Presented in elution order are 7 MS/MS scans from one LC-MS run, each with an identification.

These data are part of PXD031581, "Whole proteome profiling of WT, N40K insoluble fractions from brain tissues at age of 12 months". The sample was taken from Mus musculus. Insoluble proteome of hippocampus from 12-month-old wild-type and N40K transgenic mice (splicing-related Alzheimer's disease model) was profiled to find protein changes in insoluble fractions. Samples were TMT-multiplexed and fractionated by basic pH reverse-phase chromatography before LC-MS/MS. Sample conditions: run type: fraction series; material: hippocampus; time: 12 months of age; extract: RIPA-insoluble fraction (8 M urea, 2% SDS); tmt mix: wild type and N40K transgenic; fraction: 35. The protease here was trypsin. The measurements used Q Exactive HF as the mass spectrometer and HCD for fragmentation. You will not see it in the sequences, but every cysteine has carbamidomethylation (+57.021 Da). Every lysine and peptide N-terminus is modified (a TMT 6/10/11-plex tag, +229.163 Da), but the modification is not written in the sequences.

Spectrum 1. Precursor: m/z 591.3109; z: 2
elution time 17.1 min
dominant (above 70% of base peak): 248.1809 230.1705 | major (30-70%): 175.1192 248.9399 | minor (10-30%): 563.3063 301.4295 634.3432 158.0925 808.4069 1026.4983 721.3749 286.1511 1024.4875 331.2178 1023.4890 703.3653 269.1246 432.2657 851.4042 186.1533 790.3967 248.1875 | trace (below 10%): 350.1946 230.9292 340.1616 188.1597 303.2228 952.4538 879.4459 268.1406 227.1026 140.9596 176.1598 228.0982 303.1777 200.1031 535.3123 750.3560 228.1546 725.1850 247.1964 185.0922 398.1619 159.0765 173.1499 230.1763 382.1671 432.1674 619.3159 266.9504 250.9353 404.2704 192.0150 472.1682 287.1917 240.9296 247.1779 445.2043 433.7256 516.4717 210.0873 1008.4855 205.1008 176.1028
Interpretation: TTMASSAQR
Assignment confidence: 99%
Also possible: -
Identified fragments:
- y(1), 175.1192
- y(2), 303.1777
- y(6), 619.3159
- y(7), 750.3560
- y(8), 851.4042
- b(1), 331.2178
- b(2), 432.2657
- b(3), 563.3063
- b(4), 634.3432
- b(5), 721.3749
- b(6), 808.4069
- b(7), 879.4459
- y(1)-NH3, 158.0925
- y(2)-NH3, 286.1511
- b(5)-H2O, 703.3653
- b(6)-H2O, 790.3967
- a(1), 303.2228
- a(2), 404.2704
- a(3), 535.3123
- intact tag, 230.1705

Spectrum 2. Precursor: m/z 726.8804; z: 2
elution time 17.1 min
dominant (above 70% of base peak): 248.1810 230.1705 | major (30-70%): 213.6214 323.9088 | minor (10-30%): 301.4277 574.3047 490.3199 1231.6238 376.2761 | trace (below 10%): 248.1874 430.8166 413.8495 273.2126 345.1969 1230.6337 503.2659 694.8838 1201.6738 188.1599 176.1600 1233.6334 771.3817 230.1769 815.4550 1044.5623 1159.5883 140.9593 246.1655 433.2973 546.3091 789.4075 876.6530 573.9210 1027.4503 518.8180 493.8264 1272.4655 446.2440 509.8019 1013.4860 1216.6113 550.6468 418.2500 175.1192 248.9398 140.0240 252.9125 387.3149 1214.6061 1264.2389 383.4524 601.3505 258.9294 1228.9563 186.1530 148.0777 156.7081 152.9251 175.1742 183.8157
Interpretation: DTGAM(ox)NQGGK
Assignment confidence: 90%
Also possible: -
Identified fragments:
- y(1), 376.2761
- y(2), 433.2973
- y(3), 490.3199
- b(1), 345.1969
- b(2), 446.2440
- b(3), 503.2659
- b(4), 574.3047
- y(4)-NH3, 601.3505
- y(6)-CH4SO, 815.4550
- y(9)-CH4SO, 1044.5623
- b(6)-CH4SO, 771.3817
- b(9)-CH4SO, 1013.4860
- a(2), 418.2500
- a(4), 546.3091
- precursor-CH4SO(2+), 694.8838
- intact tag, 230.1705

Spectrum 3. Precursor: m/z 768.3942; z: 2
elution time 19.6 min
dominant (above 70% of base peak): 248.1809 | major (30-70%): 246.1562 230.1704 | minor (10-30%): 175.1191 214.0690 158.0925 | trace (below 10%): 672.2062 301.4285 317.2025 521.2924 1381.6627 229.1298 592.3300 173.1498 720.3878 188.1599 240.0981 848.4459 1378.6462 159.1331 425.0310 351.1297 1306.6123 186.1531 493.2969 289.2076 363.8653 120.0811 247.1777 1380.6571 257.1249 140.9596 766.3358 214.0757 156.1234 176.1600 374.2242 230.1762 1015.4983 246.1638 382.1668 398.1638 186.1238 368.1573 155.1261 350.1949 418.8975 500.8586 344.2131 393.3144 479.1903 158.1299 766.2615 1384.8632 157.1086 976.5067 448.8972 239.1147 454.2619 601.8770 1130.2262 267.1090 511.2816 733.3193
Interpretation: SGFAQQQQQER
Assignment confidence: 99%
Also possible: -
Identified fragments:
- y(1), 175.1191
- y(8), 1015.4983
- b(1), 317.2025
- b(2), 374.2242
- b(3), 521.2924
- b(4), 592.3300
- b(5), 720.3878
- b(6), 848.4459
- b(7), 976.5067
- y(1)-H2O, 157.1086
- y(1)-NH3, 158.0925
- a(1), 289.2076
- a(3), 493.2969
- immonium F, 120.0811
- intact tag, 230.1704

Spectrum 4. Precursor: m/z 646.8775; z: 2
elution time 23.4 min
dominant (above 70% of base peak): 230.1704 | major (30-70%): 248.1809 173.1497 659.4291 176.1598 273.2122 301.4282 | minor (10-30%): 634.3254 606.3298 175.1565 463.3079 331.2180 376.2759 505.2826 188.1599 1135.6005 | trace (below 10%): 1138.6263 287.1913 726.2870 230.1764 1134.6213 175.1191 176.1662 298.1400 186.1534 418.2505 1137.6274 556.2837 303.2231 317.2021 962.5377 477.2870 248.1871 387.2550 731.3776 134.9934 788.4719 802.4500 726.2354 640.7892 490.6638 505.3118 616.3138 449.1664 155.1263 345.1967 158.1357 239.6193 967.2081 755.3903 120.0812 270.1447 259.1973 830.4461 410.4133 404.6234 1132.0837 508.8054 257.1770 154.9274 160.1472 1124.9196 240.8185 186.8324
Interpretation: TSSEPVSK
Assignment confidence: 99%
Also possible: -
Identified fragments:
- y(1), 376.2759
- y(2), 463.3079
- y(4), 659.4291
- y(5), 788.4719
- y(7), 962.5377
- b(1), 331.2180
- b(2), 418.2505
- b(3), 505.2826
- b(4), 634.3254
- b(5), 731.3776
- b(6), 830.4461
- b(4)-H2O, 616.3138
- a(1), 303.2231
- a(3), 477.2870
- a(4), 606.3298
- a(6), 802.4500
- intact tag, 230.1704

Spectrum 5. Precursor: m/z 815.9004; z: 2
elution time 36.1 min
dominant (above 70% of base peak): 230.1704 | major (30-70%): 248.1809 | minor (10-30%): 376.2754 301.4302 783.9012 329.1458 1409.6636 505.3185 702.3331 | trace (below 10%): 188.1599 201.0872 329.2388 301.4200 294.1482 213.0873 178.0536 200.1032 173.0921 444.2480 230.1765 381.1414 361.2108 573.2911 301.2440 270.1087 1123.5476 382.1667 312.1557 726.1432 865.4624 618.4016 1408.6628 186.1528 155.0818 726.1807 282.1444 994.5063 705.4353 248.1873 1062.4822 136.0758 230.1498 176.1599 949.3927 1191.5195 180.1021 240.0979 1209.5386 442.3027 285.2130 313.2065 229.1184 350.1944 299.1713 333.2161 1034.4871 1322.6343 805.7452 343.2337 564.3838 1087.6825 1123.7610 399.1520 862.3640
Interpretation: MM(ox)EECSLEK
Assignment confidence: 85%
Also possible: anything else 15%
Identified fragments:
- y(1), 376.2754
- y(2), 505.3185
- y(3), 618.4016
- y(4), 705.4353
- y(5), 865.4624
- y(6), 994.5063
- y(7), 1123.5476
- b(1), 361.2108
- b(2)-CH4SO, 444.2480
- b(3)-CH4SO, 573.2911
- b(4)-CH4SO, 702.3331
- b(5)-CH4SO, 862.3640
- b(6)-CH4SO, 949.3927
- b(7)-CH4SO, 1062.4822
- b(8)-CH4SO, 1191.5195
- a(1), 333.2161
- precursor-CH4SO(2+), 783.9012
- intact tag, 230.1704

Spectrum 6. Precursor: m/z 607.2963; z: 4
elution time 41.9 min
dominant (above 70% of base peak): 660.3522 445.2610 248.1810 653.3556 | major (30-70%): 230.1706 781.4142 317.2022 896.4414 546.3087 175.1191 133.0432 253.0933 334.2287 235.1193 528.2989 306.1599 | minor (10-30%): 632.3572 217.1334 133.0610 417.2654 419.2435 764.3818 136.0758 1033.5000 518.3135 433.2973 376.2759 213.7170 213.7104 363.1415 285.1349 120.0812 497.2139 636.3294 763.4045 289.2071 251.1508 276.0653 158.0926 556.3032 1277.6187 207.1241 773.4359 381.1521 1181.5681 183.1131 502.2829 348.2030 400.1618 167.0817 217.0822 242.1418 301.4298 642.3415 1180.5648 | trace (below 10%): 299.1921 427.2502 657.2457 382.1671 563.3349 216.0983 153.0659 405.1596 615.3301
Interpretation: SQTNLTDCPFHDQPHLMR
Assignment confidence: 99%
Also possible: -
Identified fragments:
- y(1), 175.1191
- y(2), 306.1599
- y(3), 419.2435
- y(4), 556.3032
- y(5), 653.3556
- y(6), 781.4142
- y(7), 896.4414
- y(8), 1033.5000
- y(9), 1180.5648
- y(10), 1277.6187
- b(1), 317.2022
- b(2), 445.2610
- b(3), 546.3087
- b(4), 660.3522
- b(5), 773.4359
- y(1)-NH3, 158.0926
- y(5)-NH3, 636.3294
- y(6)-NH3, 764.3818
- b(2)-H2O, 427.2502
- b(3)-H2O, 528.2989
- b(4)-H2O, 642.3415
- a(1), 289.2071
- a(2), 417.2654
- a(3), 518.3135
- a(4), 632.3572
- PH-CO internal, 207.1241
- TN internal, 216.0983
- TD internal, 217.0822
- PH internal, 235.1193
- HL internal, 251.1508
- HD internal, 253.0933
- DC internal, 276.0653
- FH internal, 285.1349
- PHL internal, 348.2030
- HDQ internal, 381.1521
- FHD internal, 400.1618
- CPF internal, 405.1596
- PFHD internal, 497.2139
- immonium F, 120.0812
- immonium C(cam), 133.0432
- intact tag, 230.1706
- y(9)+i, 1181.5681

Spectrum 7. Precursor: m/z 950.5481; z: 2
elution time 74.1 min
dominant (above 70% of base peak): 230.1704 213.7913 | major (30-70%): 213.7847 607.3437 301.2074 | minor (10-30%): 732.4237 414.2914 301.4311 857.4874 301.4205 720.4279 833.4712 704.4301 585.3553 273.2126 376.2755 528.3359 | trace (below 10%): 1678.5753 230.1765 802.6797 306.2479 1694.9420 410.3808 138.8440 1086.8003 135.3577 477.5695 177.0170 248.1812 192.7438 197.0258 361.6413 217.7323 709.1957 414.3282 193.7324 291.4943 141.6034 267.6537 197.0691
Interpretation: ALNGFTPLHIACK
Assignment confidence: 99%
Also possible: -
Identified fragments:
- y(1), 376.2755
- y(3), 607.3437
- y(4), 720.4279
- y(5), 857.4874
- b(1), 301.2074
- b(2), 414.2914
- b(3), 528.3359
- b(4), 585.3553
- b(5), 732.4237
- b(6), 833.4712
- a(1), 273.2126
- a(5), 704.4301
- intact tag, 230.1704